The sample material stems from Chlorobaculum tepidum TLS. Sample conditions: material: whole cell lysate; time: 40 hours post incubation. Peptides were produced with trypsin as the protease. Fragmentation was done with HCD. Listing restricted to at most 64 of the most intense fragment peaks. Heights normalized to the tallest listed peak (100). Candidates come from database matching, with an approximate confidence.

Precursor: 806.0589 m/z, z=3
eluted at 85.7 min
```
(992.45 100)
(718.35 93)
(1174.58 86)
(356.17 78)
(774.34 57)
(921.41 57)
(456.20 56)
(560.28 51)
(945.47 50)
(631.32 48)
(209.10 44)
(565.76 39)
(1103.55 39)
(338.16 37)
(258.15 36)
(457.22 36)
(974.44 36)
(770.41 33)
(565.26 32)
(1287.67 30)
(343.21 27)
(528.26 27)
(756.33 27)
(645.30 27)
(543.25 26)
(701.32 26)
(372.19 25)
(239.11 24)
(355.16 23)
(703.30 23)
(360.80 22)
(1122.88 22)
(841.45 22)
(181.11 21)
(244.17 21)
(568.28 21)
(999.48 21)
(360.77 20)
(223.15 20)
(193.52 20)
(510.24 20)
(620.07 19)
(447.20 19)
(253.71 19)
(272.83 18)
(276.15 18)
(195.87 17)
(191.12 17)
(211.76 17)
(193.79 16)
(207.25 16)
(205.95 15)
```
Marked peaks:
y5 560.28
y6 631.32
y7 718.35
y9 945.47
y11 1103.55
y12 1174.58
y13 1287.67
b3 356.17
b4 457.22
b5 528.26
b8 921.41
b9 992.45
b10²⁺ 565.26
y2-NH3 258.15
y3-NH3 372.19
y5-NH3 543.25
y7-NH3 701.32
y10-NH3 999.48
b3-H2O 338.16
b5-H2O 510.24
b9-H2O 974.44
a2 191.12
int AH-CO 181.11
int AH 209.10
int HT 239.11
b10²⁺ iso1 565.76
Candidates:
#1 FAHTATYEAHIASANISAGNNQK (confidence 99%)
Formula: C104H158N32O35
Monoisotopic mass: 2415.1567 Da
Precursor mass error: -0.8 ppm
Share of listed intensity explained: 64%
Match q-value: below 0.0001
Measured neutral mass: 2415.155 Da
Stretches of unproven order: F1-H3, T6-E8, S13-A14, N15-I16, G19-K23